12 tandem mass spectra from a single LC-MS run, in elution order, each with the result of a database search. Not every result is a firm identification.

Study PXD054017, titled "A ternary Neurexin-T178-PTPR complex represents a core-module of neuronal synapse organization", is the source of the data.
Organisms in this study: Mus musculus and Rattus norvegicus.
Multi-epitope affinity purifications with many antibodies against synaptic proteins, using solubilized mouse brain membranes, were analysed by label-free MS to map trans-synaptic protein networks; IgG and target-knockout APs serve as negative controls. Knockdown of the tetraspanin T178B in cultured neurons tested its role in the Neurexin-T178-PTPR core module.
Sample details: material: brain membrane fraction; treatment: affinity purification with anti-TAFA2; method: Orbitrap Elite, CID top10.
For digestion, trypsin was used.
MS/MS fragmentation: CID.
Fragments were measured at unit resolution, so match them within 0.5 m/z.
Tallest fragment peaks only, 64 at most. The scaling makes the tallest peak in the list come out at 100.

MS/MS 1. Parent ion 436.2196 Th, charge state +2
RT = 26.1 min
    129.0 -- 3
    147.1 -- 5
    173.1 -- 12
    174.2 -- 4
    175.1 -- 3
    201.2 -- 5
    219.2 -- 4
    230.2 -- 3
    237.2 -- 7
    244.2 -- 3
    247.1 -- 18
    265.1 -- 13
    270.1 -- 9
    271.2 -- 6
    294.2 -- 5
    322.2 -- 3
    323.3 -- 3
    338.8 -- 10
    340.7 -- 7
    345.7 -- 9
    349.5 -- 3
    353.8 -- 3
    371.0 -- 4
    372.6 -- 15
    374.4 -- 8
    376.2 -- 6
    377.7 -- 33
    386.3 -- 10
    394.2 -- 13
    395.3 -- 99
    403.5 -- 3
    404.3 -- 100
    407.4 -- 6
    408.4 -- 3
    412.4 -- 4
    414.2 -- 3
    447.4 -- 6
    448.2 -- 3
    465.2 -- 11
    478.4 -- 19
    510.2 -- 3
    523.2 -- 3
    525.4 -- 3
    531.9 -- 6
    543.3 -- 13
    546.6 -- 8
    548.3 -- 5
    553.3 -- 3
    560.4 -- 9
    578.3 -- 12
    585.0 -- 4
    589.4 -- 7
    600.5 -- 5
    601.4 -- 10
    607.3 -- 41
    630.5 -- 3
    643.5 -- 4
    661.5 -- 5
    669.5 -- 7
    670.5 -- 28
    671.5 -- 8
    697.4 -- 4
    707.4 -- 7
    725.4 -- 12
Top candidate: [Formyl]-VHEALM[Oxidation]K
Confidence: 85%
Also possible: anything else (15%)
Matched intensity: 27%
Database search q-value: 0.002
Order taken from the database: none
Fragment ions:
607.3 y5
478.4 y4
247.1 b2-18
372.6 y6^2
394.2 b3
265.1 b2
725.4 b6
578.3 b5
465.2 b4
237.2 a2
707.4 b6-18
407.4 y3
376.2 b3-18
147.1 y1
294.2 y2

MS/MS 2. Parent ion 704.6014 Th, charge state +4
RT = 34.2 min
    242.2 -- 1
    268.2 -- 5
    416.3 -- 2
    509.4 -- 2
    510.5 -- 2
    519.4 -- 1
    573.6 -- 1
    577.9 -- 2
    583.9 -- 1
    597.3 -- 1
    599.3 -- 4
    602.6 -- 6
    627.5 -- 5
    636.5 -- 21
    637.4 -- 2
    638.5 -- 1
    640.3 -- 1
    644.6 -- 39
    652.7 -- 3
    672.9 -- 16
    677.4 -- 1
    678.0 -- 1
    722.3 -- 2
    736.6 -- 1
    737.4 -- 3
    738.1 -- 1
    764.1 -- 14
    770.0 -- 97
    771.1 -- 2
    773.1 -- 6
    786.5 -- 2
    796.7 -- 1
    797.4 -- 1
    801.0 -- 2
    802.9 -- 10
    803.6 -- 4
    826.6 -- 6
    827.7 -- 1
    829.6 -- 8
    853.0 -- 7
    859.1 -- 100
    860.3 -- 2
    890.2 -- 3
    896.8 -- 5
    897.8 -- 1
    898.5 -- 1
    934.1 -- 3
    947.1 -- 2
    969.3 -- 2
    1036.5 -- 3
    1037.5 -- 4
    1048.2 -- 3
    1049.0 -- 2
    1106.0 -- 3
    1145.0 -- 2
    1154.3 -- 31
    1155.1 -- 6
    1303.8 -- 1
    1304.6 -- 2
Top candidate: KIPAVPN[Deamidated]GTAAHGEAEPHGGHSGPELQR
Confidence: 95%
Matched intensity: 73%
Source protein: Sodium-driven chloride bicarbonate exchanger (Slc4a10, Q5DTL9)
Protein's organism: Mus musculus
Order taken from the database: G8-H12, G13-E14, A15-E16, P17-H18, G19-R28
Fragment ions:
859.1 y26^3
770.0 y23^3
1154.3 y23^2
636.5 y12^2
672.9 b14^2
764.1 b16-18^2 or y23-18^3
802.9 y24^3
829.6 y16^2
826.6 y25^3
773.1 b16^2
896.8 y27^3
1037.5 y10
1106.0 y22^2
1048.2 y21^2
890.2 b18^2
737.4 y22^3
1145.0 y23-18^2
509.4 b5

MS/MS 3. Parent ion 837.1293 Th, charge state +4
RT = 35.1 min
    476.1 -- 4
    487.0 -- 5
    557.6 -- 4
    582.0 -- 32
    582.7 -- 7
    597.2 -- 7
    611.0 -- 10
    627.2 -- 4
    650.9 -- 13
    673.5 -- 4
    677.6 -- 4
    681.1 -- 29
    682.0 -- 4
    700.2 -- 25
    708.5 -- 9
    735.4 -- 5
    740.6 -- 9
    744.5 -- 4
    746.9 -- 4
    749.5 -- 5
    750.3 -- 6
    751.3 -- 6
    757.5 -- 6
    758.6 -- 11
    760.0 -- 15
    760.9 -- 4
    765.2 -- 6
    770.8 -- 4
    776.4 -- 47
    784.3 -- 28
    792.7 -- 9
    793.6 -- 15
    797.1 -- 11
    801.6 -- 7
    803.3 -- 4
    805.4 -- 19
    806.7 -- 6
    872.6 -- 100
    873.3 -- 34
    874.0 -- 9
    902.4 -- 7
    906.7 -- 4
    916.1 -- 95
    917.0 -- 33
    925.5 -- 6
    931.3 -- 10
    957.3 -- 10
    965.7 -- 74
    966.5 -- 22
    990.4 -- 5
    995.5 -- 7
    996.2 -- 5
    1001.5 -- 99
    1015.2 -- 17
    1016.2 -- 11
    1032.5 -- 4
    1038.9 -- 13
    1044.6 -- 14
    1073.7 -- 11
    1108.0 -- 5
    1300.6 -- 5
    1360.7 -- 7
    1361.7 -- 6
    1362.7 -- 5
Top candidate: QSEPN[Deamidated]SMDKNGQVVSPQSAPAC[Carbamidomethyl]AENKNDVSR
Confidence: 40%
Also possible: QSEPNSMDKN[Deamidated]GQVVSPQSAPAC[Carbamidomethyl]AENKNDVSR (15%); Q[Deamidated]SEPNSMDKNGQVVSPQSAPAC[Carbamidomethyl]AENKNDVSR (10%); anything else (35%)
Fragment ions, assuming the first:
872.6 y16^2
1001.5 y28^3
916.1 y17^2
965.7 y18^2
873.3 b8-17
582.0 y16^3
681.1 y12^2
1015.2 y19^2
760.0 y14^2
1044.6 y29^3
758.6 b14^2
611.0 y17^3
1360.7 y12
1361.7 y12 M+1
627.2 b6-17
476.1 y4
1032.5 y9

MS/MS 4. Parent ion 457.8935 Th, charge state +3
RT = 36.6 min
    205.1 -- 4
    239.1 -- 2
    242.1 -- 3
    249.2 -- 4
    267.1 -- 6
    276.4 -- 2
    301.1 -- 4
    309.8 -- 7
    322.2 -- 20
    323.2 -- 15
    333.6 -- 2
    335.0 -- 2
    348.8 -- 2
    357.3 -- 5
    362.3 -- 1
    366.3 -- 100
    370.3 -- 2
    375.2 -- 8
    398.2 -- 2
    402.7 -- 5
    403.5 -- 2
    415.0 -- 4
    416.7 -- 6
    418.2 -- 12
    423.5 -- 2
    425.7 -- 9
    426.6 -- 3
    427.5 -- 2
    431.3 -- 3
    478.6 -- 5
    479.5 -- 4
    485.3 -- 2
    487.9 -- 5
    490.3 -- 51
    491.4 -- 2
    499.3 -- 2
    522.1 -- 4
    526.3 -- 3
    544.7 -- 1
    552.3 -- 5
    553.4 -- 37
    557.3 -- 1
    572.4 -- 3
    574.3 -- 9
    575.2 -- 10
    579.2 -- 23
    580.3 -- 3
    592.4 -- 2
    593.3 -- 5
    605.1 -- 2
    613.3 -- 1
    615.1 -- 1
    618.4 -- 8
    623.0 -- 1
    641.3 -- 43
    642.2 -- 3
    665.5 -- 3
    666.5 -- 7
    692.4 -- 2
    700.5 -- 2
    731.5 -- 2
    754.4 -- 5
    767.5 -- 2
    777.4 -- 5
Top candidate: [Formyl]-THMQDLKDVTR
Confidence: 85%
Also possible: anything else (15%)
Matched intensity: 57%
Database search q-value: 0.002
Order taken from the database: T1-H2, V9-R11
Fragment ions:
366.3 y6^2
490.3 y4
641.3 b5
553.4 y9^2
375.2 y3
618.4 y5
309.8 y5^2
267.1 b2
487.9 y8^2
754.4 b6
249.2 b2-18
642.2 b5 M+1
526.3 b4
398.2 b3
499.3 b8^2
491.4 y4 M+1

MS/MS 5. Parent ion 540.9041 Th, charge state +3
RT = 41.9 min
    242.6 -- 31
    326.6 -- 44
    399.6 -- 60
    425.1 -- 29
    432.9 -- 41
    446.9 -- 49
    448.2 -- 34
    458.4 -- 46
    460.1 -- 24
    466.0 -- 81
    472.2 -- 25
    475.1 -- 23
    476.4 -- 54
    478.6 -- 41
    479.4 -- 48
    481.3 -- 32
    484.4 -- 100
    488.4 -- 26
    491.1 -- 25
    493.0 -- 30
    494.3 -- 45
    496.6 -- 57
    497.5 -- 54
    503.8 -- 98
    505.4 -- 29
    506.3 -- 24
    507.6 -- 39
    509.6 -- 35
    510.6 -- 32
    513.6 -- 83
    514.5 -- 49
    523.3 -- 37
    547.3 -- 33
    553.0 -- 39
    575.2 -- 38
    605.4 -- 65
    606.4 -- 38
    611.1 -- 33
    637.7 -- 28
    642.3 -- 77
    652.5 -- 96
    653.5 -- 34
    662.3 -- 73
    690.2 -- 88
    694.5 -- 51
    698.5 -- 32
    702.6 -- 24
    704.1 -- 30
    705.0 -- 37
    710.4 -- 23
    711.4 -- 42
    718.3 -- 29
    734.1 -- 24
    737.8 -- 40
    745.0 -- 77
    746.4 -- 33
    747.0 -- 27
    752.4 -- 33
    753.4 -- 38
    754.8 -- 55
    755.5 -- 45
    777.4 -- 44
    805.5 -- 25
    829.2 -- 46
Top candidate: no peptide assigned

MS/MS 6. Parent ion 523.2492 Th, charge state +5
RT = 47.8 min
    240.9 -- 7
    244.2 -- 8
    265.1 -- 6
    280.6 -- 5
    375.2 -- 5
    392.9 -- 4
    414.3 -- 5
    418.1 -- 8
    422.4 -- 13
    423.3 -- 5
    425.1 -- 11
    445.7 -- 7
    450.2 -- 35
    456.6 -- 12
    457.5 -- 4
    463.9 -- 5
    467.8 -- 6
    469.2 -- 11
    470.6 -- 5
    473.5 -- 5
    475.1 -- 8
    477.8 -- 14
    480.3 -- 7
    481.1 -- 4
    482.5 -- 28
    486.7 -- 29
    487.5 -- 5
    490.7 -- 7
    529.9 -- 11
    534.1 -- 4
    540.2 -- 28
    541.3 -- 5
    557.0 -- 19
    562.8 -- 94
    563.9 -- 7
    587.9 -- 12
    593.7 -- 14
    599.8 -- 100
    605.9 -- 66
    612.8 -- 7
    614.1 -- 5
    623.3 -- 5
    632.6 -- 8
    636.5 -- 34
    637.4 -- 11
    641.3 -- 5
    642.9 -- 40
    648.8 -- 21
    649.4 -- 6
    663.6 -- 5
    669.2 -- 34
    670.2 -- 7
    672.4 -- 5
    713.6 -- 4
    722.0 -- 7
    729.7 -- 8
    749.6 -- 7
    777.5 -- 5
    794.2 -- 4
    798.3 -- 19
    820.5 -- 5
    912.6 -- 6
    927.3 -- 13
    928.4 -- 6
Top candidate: [Formyl]-HVC[Carbamidomethyl]DEEEVEGHHTIYIGVHVPK
Confidence: 85%
Also possible: anything else (15%)
Matched intensity: 48%
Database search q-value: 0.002
Order taken from the database: H1-V2, V8-E9, G10-H11, H12-I14, G17-V18, H19-V20, P21-K22
Fragment ions:
562.8 y15^3
605.9 y16^3
636.5 y6
669.2 b5
486.7 y13^3
540.2 b4
648.8 y17^3
798.3 b6
927.3 b7
637.4 y6 M+1
529.9 y14^3 or b13^3
425.1 b3
244.2 y2
632.6 y11^2
670.2 b5 M+1
480.3 y4
749.6 y7
265.1 b2
928.4 b7 M+1
912.6 y8
541.3 b4 M+1

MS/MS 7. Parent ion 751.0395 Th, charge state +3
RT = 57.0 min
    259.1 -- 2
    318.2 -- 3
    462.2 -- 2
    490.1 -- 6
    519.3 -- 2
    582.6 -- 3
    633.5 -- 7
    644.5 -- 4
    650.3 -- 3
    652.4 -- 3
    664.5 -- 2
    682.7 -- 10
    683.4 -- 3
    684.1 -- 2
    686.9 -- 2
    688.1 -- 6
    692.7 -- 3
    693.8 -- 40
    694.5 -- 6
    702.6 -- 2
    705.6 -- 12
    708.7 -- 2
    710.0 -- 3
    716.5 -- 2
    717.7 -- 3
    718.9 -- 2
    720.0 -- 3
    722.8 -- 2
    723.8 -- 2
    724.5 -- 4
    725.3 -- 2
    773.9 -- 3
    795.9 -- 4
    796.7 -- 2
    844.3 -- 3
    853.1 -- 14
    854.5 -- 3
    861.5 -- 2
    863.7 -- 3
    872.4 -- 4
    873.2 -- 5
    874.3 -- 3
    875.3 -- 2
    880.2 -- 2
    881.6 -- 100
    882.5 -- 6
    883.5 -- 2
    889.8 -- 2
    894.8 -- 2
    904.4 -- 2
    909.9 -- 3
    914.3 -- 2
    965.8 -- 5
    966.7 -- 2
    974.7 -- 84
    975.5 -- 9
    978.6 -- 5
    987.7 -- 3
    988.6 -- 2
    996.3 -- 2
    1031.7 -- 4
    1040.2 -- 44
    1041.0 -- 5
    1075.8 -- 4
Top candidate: TAMWGNLLVTADN[Deamidated]SKEKESR
Confidence: 95%
Matched intensity: 62%
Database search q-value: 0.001
Order taken from the database: T1-A2, V9-D12, N13-R20
Fragment ions:
881.6 y16^2
974.7 y17^2
1040.2 y18^2
693.8 y18^3
853.1 y15^2
682.7 y12^2
978.6 y8
795.9 y14^2

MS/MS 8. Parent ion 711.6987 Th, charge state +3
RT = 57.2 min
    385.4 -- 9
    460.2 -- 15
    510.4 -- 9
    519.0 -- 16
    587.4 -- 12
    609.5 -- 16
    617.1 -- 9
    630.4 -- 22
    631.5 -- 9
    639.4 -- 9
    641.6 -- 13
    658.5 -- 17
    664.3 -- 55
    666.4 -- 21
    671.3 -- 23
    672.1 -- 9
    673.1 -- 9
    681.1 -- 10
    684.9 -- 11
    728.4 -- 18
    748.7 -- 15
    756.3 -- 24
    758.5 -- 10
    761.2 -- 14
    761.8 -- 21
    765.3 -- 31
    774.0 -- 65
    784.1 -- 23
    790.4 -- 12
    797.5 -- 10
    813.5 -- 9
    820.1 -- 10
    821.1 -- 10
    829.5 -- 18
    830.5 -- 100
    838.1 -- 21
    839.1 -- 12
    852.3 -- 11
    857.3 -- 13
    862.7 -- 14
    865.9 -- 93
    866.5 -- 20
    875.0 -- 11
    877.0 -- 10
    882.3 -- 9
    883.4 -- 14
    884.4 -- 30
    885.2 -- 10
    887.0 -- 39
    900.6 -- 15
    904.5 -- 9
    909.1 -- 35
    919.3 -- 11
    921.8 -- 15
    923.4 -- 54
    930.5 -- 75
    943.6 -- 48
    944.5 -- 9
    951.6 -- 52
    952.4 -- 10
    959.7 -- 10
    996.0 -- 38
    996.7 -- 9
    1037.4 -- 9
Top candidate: AAMEALQS[Dehydrated]QALHATSQQPLR
Confidence: 80%
Also possible: anything else (20%)
Fragment ions:
830.5 y15^2
865.9 y16^2
930.5 y17^2
774.0 y14^2
664.3 y18^3
923.4 b18^2
996.0 y18^2
728.4 y6
829.5 y7
900.6 y8
641.6 y5
587.4 b6
875.0 b17^2
385.4 y3
1037.4 y9

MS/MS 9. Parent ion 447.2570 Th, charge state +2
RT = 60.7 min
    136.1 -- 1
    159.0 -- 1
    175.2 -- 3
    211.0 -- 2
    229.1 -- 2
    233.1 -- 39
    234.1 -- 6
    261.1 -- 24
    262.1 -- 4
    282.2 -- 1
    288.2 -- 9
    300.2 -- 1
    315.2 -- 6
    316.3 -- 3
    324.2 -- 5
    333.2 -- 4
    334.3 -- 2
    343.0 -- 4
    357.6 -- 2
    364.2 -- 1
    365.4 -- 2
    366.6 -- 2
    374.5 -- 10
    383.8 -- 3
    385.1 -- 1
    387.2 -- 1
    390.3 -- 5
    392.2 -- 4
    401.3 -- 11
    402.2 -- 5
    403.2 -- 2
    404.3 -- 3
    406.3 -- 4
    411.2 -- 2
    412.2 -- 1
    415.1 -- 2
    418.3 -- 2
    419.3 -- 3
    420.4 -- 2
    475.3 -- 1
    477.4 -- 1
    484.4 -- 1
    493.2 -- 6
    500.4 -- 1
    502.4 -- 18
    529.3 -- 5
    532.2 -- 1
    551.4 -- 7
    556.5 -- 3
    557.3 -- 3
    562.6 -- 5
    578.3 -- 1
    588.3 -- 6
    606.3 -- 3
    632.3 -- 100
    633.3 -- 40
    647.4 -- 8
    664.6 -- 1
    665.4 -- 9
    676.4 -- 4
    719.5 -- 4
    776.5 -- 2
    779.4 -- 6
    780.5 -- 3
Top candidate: [Formyl]-VTYTLLR
Confidence: 85%
Also possible: anything else (15%)
Matched intensity: 21%
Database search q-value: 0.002
Order taken from the database: none
Fragment ions:
502.4 y4
401.3 y3
665.4 y5
288.2 y2
647.4 y5-18
493.2 b4
588.3 b5-18
392.2 b3
719.5 b6
333.2 y5^2
606.3 b5
175.2 y1
383.8 y6^2
229.1 b2

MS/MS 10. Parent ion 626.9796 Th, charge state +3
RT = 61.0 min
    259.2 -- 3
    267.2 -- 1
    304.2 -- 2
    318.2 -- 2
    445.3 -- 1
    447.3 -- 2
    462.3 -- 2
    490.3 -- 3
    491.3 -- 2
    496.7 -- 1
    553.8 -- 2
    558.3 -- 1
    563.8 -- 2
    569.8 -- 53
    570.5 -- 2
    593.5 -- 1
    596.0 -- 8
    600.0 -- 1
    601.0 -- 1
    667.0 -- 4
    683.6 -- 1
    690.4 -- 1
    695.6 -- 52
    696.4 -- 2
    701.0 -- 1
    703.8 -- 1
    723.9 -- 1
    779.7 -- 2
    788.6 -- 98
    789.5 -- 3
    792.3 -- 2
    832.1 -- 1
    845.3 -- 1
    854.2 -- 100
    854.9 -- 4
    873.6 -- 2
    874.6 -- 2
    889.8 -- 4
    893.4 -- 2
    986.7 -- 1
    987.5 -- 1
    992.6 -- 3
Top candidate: TAMWGNLLVTADN[Deamidated]SKEK
Confidence: 95%
Matched intensity: 85%
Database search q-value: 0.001
Order taken from the database: N6-L7, T10-K17
Fragment ions:
854.2 y15^2
788.6 y14^2
569.8 y15^3
695.6 y13^2
667.0 y12^2
889.8 y16^2
490.3 b4
259.2 y2-17
992.6 y9
553.8 y10^2
893.4 y8

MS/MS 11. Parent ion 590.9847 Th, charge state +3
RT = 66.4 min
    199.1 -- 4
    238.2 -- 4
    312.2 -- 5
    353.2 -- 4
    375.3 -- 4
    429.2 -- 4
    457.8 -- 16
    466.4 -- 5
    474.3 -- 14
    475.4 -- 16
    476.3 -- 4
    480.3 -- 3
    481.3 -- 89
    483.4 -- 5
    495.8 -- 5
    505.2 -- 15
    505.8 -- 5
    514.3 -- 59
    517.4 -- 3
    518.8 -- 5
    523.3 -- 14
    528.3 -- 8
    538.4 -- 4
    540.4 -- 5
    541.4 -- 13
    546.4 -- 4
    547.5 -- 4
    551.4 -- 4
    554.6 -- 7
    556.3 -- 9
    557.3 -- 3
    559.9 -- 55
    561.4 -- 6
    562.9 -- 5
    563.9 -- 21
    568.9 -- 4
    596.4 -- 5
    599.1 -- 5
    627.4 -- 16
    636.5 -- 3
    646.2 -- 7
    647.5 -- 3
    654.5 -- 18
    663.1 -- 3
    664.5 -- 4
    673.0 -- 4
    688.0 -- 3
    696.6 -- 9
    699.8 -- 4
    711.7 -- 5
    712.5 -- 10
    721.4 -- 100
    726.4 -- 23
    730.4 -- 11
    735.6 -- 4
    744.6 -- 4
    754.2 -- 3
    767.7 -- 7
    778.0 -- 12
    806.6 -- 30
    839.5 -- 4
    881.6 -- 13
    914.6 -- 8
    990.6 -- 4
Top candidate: no reliable match

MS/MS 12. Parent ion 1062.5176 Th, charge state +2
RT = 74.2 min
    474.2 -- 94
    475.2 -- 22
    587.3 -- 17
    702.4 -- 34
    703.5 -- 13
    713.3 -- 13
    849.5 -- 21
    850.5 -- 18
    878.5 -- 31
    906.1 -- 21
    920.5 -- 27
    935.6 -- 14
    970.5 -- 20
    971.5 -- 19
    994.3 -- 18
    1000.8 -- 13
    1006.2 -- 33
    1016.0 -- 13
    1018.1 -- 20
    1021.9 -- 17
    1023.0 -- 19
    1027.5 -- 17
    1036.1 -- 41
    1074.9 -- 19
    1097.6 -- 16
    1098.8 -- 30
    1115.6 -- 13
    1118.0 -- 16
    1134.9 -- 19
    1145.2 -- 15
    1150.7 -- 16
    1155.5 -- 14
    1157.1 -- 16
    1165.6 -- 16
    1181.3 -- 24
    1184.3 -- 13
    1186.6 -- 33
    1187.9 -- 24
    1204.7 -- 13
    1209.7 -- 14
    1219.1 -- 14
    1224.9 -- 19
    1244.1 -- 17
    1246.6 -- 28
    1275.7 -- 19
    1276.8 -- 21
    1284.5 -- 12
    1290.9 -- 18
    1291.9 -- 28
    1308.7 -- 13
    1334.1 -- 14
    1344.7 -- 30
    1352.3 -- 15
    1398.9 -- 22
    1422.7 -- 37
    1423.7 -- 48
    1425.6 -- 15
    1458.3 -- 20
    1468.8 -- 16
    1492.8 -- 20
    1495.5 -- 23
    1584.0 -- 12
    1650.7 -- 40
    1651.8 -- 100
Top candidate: not identified